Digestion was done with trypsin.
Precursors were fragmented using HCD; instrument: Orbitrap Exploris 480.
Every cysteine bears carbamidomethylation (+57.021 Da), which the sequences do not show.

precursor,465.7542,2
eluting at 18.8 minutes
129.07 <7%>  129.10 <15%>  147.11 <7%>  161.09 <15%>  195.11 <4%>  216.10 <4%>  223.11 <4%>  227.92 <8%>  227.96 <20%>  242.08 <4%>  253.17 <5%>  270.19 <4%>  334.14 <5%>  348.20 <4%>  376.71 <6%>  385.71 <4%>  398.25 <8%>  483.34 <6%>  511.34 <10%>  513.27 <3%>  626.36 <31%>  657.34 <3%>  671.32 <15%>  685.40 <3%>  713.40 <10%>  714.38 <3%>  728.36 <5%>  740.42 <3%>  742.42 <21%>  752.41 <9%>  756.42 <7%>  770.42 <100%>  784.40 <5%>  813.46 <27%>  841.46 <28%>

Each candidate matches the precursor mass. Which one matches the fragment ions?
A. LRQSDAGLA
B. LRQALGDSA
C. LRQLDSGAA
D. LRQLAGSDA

Selected: C, LRQLDSGAA.

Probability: 99%
Explained peaks: {"129.07": "int(GA)", "161.09": "y2", "216.10": "int(SGA)", "253.17": "b2-17", "270.19": "b2", "348.20": "b6-18(2+)", "376.71": "b7-18(2+)", "385.71": "b7(2+)", "398.25": "b3", "483.34": "a4", "511.34": "b4", "513.27": "int(RQLD)", "626.36": "b5", "742.42": "a7", "752.41": "b7-18", "770.42": "b7", "813.46": "a8", "841.46": "b8"}